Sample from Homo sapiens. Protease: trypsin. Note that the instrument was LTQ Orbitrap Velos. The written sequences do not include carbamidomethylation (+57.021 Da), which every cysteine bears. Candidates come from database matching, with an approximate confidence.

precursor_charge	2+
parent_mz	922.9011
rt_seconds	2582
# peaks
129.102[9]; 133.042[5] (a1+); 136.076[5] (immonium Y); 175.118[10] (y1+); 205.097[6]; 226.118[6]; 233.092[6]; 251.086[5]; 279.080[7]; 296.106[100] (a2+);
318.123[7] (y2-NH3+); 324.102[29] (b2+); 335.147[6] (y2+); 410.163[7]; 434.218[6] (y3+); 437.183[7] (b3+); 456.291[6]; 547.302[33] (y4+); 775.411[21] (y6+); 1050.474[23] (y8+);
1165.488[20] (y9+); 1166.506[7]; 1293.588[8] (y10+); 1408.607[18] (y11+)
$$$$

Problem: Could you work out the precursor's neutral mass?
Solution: The value is 1843.788 Da, the product of (m/z − 1.00728) and 2.

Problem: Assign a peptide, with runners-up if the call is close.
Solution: CYIDKDCDLDIVCR
ID confidence: high, 99%
Other contenders: none close